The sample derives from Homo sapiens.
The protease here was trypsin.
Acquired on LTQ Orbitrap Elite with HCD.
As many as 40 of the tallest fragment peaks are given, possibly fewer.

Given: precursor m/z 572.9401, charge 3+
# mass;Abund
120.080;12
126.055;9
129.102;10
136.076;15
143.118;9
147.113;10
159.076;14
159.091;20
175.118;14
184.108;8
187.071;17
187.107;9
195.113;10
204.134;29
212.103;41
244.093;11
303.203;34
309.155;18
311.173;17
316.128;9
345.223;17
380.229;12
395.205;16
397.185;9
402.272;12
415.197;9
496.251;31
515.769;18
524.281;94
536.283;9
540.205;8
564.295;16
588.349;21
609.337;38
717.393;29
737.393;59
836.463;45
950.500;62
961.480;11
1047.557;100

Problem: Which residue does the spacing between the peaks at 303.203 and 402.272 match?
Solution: The interval measures 99.069 and matches valine (V), residue mass 99.068.

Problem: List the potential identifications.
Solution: GEGAGEGIDDVEWVVGK
Match probability: 0.99
Also possible: n/a

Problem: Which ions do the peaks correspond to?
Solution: y1-H2O (129.102) | y1 (147.113) | a2 (159.076) | W immonium (159.091) | b2 (187.071) | y2-NH3 (187.107) | y2 (204.134) | b3 (244.093) | y3 (303.203) | internal VEW-H2O (397.185) | y4 (402.272) | internal VEW (415.197) | b7-H2O (540.205) | y5 (588.349) | y6 (717.393)

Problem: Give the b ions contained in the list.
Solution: b2 and b3.

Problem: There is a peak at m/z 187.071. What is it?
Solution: The signal at m/z 187.071 is annotated b2: the first 2 residues (GE), charge 1+.

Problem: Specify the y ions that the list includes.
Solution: y1, y2, y3, y4, y5 and y6.

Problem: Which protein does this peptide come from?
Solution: EH domain-containing protein 1 (EHD1, Q9H4M9), residues 427 to 443.